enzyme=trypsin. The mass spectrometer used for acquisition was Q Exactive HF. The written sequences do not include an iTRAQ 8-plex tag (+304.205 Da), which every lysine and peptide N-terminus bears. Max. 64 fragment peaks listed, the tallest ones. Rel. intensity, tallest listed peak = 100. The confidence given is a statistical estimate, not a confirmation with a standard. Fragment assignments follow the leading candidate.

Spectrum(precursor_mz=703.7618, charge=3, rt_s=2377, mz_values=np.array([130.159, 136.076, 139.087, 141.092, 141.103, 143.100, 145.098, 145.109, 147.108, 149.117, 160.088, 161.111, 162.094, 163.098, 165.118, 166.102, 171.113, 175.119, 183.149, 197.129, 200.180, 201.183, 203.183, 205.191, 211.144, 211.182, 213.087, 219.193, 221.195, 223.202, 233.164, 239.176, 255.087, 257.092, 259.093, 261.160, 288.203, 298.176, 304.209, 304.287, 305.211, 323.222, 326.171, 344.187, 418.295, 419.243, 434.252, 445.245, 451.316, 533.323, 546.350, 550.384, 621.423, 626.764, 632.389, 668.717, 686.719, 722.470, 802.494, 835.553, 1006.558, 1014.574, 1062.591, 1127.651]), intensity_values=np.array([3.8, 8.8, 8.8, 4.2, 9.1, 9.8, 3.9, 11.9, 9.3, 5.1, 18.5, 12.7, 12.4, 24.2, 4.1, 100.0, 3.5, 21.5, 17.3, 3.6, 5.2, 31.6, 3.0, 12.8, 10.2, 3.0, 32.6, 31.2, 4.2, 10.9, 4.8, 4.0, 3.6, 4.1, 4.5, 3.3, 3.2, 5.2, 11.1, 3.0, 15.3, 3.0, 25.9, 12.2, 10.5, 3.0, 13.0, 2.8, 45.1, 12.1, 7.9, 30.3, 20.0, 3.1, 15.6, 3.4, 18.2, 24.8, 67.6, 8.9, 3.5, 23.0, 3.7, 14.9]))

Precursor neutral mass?
That works out to 2108.264 Da: (m/z − 1.00728) × 3.

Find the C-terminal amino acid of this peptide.
It is lysine (K).

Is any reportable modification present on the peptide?
The answer is no.

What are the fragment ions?
451.316 is y1 +K, 550.384 is y2 +V, 621.423 is y3 +A, 722.470 is y4 +T, 835.553 is y5 +L, 434.252 is b1 +E, 533.323 is b2 +V, 632.389 is b3 +V, 802.494 is b5 +AV, 1014.574 is b7 +PD, 1127.651 is b8 +L, 326.171 is internal PDL, 305.211 is tag ion

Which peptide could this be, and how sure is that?
EVVAVPDLFLTAVK (prob. 99%)